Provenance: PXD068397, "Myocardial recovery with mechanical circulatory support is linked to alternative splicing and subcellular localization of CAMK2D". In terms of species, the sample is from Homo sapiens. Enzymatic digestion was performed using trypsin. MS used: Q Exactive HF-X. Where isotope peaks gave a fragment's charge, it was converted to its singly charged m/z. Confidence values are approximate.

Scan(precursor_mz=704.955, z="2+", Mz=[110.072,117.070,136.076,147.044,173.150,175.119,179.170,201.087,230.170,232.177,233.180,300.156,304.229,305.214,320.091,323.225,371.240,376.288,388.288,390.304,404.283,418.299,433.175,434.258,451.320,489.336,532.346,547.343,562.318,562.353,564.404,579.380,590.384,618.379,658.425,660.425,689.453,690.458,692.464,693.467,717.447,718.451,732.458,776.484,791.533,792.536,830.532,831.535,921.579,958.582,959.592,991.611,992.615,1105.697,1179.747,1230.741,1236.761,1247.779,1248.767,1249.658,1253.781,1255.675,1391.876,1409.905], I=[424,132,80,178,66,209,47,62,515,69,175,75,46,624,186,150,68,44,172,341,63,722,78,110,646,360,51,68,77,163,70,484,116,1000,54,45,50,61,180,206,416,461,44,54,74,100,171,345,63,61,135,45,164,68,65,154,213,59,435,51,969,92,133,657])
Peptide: [TMTpro]-LAEVIQK[TMTpro]
Confidence: confident
Also possible: none found
Chemical formula: C52[13C]14H115N11[15N]4O17 | Explained intensity: 42% | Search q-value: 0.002 | From protein: Aldehyde dehydrogenase family 16 member A1 (ALDH16A1, Q8IZ83) | Species: Homo sapiens | Measured neutral mass: 1407.895 Da | Order not fixed by the main ion series: none
Peak identities: {"451.320": "y1", "579.380": "y2", "692.464": "y3", "791.533": "y4", "991.611": "y6", "418.299": "b1", "489.336": "b2", "618.379": "b3", "717.447": "b4", "830.532": "b5", "958.582": "b6", "562.353": "y2-17", "390.304": "a1", "590.384": "a3", "689.453": "a4", "300.156": "AEV internal", "305.214": "intact tag"}